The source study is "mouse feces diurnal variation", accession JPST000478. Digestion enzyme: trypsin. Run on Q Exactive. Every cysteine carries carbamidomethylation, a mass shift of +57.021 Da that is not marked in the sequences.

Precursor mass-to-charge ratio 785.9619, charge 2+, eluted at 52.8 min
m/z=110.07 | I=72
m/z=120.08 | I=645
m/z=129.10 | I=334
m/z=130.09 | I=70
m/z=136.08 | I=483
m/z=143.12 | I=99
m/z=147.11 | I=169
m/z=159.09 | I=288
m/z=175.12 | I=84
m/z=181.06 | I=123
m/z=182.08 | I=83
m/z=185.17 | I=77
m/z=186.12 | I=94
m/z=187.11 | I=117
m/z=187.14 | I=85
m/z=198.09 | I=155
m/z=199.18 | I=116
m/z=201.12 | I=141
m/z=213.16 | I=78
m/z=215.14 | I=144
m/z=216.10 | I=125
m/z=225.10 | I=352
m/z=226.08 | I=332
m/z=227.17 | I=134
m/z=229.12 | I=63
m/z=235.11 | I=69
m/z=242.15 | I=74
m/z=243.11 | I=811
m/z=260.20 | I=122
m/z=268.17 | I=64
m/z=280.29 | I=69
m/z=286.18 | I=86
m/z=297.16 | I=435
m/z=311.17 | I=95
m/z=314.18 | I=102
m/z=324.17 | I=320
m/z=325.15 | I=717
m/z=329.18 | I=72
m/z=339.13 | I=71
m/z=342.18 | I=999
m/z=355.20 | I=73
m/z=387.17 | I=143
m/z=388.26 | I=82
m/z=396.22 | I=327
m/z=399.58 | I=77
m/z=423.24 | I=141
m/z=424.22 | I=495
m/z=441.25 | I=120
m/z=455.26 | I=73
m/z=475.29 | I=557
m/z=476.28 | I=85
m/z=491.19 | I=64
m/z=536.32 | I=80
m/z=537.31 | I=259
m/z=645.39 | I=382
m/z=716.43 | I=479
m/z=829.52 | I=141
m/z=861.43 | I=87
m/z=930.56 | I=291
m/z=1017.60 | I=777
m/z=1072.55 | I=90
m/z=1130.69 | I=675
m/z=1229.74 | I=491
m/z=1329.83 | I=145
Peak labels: y1 at 147.11; y2 at 260.20; y3 at 388.26; y4 at 475.29; y6 at 645.39; y10 at 1017.60; y11 at 1130.69; y12 at 1229.74; b2 at 243.11; b3 at 342.18; b4 at 441.25; y1-H2O at 129.10; y1-NH3 at 130.09; b2-H2O at 225.10; b2-NH3 at 226.08; b3-H2O at 324.17; b3-NH3 at 325.15; b4-H2O at 423.24; b4-NH3 at 424.22; b5-H2O at 536.32; b5-NH3 at 537.31; a3 at 314.18; VL-CO internal at 185.17; TI-CO internal at 187.14; SQ-H2O internal at 198.09; IS internal at 201.12; VL internal at 213.16; TI internal at 215.14; SQ internal at 216.10; QL internal at 242.15; LAT internal at 286.18; LSQ-H2O internal at 311.17; LSQ internal at 329.18
Possible peptides: {"QNVVLATISGLSQLK": "very high"}
Mods: none; Elemental formula: C69H123N19O22; Calculated monoisotopic mass: 1569.9090 Da; Share of listed intensity explained: 65%; Residues the ladder does not order: Q1-N2, A6-S9, G10-L11